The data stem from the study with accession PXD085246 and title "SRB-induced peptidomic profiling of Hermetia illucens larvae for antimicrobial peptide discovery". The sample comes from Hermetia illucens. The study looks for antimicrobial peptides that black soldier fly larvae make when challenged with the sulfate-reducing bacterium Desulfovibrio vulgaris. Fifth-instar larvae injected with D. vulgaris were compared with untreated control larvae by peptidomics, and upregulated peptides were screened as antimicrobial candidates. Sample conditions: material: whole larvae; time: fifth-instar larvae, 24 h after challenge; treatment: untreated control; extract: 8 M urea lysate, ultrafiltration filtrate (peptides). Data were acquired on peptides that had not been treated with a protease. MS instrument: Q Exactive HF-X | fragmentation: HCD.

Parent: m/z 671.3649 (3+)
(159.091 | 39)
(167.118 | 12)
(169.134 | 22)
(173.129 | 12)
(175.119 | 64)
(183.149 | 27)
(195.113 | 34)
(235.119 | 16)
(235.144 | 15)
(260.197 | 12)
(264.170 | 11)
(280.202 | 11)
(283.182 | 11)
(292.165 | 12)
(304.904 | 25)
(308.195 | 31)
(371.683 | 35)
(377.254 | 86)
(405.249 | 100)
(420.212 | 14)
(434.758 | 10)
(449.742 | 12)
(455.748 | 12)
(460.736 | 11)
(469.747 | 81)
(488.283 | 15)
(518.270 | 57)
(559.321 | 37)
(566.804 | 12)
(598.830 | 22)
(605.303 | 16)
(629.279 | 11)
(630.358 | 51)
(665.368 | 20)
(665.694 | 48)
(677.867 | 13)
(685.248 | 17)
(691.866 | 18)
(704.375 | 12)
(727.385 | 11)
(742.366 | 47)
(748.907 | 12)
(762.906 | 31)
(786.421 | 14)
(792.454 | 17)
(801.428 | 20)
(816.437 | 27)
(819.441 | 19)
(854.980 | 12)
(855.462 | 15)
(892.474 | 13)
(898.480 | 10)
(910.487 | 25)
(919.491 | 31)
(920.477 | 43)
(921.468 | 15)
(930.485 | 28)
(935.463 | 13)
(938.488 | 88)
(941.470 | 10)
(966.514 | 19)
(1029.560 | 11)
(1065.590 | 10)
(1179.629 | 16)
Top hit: [Acetyl]-AARRIAQSSVNWAALAER
Confidence: 99%
Modifications: acetylation on the N-terminus
Formula: C86H142N30O26
Monoisotopic mass: 2011.0712 Da
Precursor error: +0.9 ppm
Explained intensity: 35%
Bonds covered: 9 of 17
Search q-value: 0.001
Source protein: ATP synthase subunit d, mitochondrial (HERILL_LOCUS16196, A0A7R8Z5C1)
Position in protein: 2-19
Organism: Hermetia illucens
Observed mass: 2011.073 Da
Peaks accounted for: {"175.12": "y1 +R", "488.28": "y4 +LAE", "559.32": "y5 +A", "630.36": "y6 +A", "816.44": "y7 +W", "930.49": "y8 +N", "1029.56": "y9 +V", "598.83": "b11^2+", "691.87": "b12^2+ +W", "727.39": "b13^2+ +A", "762.91": "b14^2+ +A", "819.44": "b15^2+ +L", "854.98": "b16^2+ +A", "919.49": "b17^2+ +E", "792.45": "b7-NH3", "966.51": "b9-NH3", "1065.59": "b10-NH3", "1179.63": "b11-NH3", "910.49": "b17-H2O^2+", "665.37": "parent-H2O^3+", "665.69": "parent-NH3^3+", "159.09": "imm(W)"}